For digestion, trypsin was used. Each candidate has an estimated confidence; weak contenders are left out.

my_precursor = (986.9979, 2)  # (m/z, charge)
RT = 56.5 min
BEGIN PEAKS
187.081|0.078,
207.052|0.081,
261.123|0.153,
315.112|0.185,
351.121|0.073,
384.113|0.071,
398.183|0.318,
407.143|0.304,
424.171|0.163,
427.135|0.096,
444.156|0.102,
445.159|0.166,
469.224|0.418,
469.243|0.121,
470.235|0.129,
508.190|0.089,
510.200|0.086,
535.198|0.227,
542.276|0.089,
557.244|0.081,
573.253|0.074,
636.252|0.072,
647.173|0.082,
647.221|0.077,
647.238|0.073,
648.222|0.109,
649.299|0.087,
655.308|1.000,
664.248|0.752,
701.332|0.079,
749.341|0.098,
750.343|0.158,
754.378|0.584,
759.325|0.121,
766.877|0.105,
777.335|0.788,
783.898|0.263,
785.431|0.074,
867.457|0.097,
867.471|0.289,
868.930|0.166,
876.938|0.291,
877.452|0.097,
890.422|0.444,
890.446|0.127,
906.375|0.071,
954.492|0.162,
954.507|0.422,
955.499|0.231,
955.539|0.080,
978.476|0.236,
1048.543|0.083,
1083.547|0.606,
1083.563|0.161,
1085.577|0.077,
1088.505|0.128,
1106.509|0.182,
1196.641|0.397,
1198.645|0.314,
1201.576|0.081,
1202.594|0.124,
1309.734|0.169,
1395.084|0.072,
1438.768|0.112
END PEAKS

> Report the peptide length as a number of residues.
Residues: 16.

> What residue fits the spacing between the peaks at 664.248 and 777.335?
The gap amounts to 113.087; the matching residue is leucine or isoleucine (L/I) at residue mass 113.084.

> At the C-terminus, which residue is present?
It is lysine (K).

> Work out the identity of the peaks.
- 469.243: y4
- 655.308: y5 +W
- 754.378: y6 +V
- 867.471: y7 +I
- 954.507: y8 +S
- 1083.563: y9 +E
- 542.276: y9 2+
- 1196.641: y10 +I
- 1309.734: y11 +L
- 1438.768: y12 +E
- 783.898: y13 2+ +Q
- 876.938: y14 2+ +W
- 664.248: b5
- 777.335: b6 +L
- 890.446: b7 +I
- 1106.509: b9 +ES
- 647.238: b5-NH3
- 759.325: b6-H2O
- 1088.505: b9-H2O
- 1201.576: b10-H2O
- 1202.594: b10-NH3
- 749.341: a6
- 978.476: prec-NH3 2+
- 877.452: y14 2+ isotope
- 955.499: y8 isotope

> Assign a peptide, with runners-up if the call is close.
GYWQELIESIVWAHNK
Reliability: 99%

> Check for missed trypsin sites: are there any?
Zero.

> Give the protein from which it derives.
Photosystem I P700 chlorophyll a apoprotein A1 (psaA, P19430), residues 691 to 706.

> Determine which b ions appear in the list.
b5, b6, b7 and b9.